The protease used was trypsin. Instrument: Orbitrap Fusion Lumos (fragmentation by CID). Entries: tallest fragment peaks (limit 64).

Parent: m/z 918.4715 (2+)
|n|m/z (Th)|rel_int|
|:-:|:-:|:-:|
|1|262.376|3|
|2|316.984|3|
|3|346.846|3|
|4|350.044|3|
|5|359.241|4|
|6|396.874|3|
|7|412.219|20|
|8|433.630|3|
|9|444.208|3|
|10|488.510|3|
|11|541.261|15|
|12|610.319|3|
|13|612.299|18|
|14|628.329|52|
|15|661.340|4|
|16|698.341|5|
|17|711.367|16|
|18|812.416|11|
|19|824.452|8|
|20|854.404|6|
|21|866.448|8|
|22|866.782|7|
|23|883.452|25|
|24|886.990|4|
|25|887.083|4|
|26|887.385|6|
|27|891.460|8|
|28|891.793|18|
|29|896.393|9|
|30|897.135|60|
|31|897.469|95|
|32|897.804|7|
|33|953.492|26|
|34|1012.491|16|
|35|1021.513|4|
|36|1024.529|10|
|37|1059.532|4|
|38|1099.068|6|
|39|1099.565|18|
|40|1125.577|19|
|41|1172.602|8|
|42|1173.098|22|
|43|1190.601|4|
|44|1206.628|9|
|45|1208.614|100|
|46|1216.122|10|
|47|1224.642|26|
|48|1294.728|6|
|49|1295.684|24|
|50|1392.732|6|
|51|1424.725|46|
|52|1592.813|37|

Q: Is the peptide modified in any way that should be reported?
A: Modified: yes (propionylation on K6).

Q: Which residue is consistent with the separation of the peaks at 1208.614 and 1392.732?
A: Measured gap 184.118 versus residue mass 184.121: a match to lysine (K) with propionylation.

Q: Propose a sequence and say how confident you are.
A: AVSDAK(+56.03)PVEATVAEPAPQ
Reliability: probable, 90%

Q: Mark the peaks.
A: 412.219 (y4); 444.208 (b5); 541.261 (y5); 610.319 (b6-18); 612.299 (y6); 628.329 (b6); 711.367 (y7); 812.416 (y8); 824.452 (b8); 883.452 (y9); 953.492 (b9); 1012.491 (y10); 1024.529 (b10); 1125.577 (b11); 1190.601 (y12-18); 1206.628 (b12-18); 1208.614 (y12); 1224.642 (b12); 1295.684 (b13); 1392.732 (y13); 1424.725 (b14); 1592.813 (b16)

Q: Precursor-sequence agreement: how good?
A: Computed m/z 918.4729, giving -1.5 ppm error.

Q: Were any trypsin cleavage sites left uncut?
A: None.

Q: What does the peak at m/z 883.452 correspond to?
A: For m/z 883.452, the assignment is y9: the last 9 residues (ATVAEPAPQ), charge 1+.